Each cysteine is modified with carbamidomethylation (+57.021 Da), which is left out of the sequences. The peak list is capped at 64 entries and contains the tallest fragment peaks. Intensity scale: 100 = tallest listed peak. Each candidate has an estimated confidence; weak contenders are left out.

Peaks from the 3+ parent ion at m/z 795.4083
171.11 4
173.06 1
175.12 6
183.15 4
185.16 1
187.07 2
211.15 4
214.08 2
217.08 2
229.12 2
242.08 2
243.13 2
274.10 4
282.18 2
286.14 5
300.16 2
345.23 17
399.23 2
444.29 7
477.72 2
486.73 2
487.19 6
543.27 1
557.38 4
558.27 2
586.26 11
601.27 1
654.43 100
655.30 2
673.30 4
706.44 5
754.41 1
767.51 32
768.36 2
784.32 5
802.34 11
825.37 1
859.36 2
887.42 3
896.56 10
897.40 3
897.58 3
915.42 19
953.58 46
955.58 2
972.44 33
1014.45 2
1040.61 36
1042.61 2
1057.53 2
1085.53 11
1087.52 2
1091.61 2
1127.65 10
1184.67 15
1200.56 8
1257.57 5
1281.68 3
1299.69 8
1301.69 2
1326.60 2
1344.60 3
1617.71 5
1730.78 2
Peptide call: FSHDVSELGLDGSSGELPLVGIR
Certainty: 0.99
Modifications: none
Calculated mass: 2383.2020 Da
Precursor error: +0.5 ppm
Matched intensity: 93%
Species: Danio rerio
Order taken from the database: F1-D4, G21-I22
Explained peaks: LG internal 171.11; DG internal 173.06; y1 175.12; LP-CO internal 183.15; GE internal 187.07; LP internal 211.15; SE internal 217.08; LD internal 229.12; EL internal 243.13; SGE internal 274.10; GLD internal 286.14; ELG internal 300.16; y3 345.23; LGLD internal 399.23; y4 444.29; b9-H2O^2+ 477.72; b9^2+ 486.73; b4 487.19; b10^2+ 543.27; y5 557.38; a5 558.27; b5 586.26; y6 654.43; b6 673.30; y7 767.51; b7-H2O 784.32; b7 802.34; a8 887.42; y8 896.56; b8-H2O 897.40; b8 915.42; y9 953.58; b9 972.44; y10 1040.61; a10 1057.53; b10 1085.53; y11 1127.65; y12 1184.67; b11 1200.56; b12 1257.57; y13-H2O 1281.68; y13 1299.69; b13-H2O 1326.60; b13 1344.60; b16 1617.71; b17 1730.78

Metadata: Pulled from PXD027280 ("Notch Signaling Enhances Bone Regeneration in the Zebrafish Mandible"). Sample from Danio rerio. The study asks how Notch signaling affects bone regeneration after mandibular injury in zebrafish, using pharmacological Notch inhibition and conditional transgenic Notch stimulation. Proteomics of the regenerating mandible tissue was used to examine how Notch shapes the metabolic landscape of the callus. The peptides come from proteins digested with trypsin. Instrument: Q Exactive HF. Fragment m/z values are singly charged equivalents where a charge could be assigned, and as recorded otherwise.